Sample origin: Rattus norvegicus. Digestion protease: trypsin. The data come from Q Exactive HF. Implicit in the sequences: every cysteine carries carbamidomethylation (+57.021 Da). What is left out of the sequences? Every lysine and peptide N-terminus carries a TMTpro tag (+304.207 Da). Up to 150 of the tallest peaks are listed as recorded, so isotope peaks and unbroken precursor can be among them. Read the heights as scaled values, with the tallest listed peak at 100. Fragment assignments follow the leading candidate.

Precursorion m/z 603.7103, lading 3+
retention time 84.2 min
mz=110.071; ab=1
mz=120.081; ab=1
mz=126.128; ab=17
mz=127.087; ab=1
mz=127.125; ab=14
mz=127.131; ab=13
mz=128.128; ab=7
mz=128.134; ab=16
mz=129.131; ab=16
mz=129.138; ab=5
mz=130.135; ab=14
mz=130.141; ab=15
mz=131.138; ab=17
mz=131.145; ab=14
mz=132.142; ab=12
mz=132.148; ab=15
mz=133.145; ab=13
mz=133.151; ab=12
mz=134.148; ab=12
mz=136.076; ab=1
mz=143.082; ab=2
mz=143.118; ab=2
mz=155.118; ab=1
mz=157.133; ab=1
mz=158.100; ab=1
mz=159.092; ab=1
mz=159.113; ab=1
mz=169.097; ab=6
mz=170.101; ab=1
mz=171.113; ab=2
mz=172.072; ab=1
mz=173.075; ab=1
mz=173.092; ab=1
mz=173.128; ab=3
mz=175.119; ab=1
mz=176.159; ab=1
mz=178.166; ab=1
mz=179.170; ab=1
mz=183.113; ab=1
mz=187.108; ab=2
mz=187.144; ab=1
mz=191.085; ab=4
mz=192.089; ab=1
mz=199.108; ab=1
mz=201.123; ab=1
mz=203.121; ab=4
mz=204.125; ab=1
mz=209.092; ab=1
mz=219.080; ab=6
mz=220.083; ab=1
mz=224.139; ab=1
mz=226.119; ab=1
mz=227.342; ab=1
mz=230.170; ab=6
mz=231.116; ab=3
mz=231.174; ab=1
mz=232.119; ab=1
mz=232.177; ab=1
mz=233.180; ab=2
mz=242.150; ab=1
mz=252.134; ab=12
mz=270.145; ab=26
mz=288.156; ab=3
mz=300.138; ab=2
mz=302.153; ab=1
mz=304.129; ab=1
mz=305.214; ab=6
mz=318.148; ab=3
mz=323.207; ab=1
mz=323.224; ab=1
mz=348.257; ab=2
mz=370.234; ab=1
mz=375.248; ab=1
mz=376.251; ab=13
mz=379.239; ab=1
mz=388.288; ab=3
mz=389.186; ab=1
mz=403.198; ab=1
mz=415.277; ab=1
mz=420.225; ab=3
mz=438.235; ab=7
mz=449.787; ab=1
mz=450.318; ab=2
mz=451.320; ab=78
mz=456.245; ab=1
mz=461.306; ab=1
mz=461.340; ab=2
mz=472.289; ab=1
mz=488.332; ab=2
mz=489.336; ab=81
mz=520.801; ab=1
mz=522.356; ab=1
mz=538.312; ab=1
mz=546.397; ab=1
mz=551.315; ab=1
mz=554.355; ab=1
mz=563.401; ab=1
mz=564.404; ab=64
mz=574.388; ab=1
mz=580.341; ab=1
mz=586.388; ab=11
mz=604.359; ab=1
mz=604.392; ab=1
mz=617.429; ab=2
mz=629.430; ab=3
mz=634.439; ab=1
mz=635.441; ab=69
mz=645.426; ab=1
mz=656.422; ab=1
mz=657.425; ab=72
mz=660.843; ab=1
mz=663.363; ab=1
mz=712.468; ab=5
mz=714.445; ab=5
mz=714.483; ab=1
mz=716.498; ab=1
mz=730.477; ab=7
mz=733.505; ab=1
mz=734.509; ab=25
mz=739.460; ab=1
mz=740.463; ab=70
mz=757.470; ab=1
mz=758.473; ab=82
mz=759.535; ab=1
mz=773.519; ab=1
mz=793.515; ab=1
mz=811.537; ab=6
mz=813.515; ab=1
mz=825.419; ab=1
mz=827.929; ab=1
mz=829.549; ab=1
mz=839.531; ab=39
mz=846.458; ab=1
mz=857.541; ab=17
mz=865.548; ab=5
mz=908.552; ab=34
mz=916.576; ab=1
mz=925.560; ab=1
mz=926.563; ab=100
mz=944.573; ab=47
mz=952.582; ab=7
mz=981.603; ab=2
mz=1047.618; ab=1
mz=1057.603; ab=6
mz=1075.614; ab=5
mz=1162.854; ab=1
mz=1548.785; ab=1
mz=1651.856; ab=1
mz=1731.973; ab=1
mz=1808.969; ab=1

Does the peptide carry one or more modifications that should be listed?
No, none.

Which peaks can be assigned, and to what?
451.320 y1, 564.404 y2, 635.441 y3, 734.509 y4, 865.548 y5, 952.582 y6, 376.251 b1, 489.336 b2, 586.388 b3, 657.425 b4, 758.473 b5, 857.541 b6, 944.573 b7, 1075.614 b8, 546.397 y2-18, 617.429 y3-18, 716.498 y4-18, 740.463 b5-18, 839.531 b6-18, 926.563 b7-18, 1057.603 b8-18, 348.257 a1, 461.340 a2, 629.430 a4, 730.477 a5, 829.549 a6, 916.576 a7, 1047.618 a8, 143.118 int. VA-28, 159.113 int. VS-28, 169.097 int. PA, 171.113 int. VA, 173.092 int. AT, 173.128 int. TV-28, 183.113 int. TV-18, 187.108 int. VS, 191.085 int. SM-28, 201.123 int. TV, 203.121 int. MV-28, 219.080 int. SM, 231.116 int. MV, 252.134 int. PAT-18, 270.145 int. PAT, 288.156 int. TVS, 300.138 int. VSM-18, 302.153 int. MVA, 318.148 int. VSM, 389.186 int. SMVA, 456.245 int. PATVS, 305.214 tag ion, 126.128 reporter ion, 127.125 reporter ion, 127.131 reporter ion, 128.128 reporter ion, 128.134 reporter ion, 129.131 reporter ion, 129.138 reporter ion, 130.135 reporter ion, 130.141 reporter ion, 131.138 reporter ion, 131.145 reporter ion, 132.142 reporter ion, 132.148 reporter ion, 133.145 reporter ion, 133.151 reporter ion, 134.148 reporter ion, 170.101 int. PA M+1, 192.089 int. SM-28 M+1, 204.125 int. MV-28 M+1, 220.083 int. SM M+1, 232.119 int. MV M+1

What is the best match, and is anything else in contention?
#1 ALPATVSMVALK (99%)

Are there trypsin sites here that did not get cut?
None.

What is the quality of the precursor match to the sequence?
Theoretical m/z = 603.7103, thus error = 0.0 ppm.

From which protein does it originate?
Synaptic vesicle glycoprotein 2B (Sv2b, Q63564), residues 284 to 295.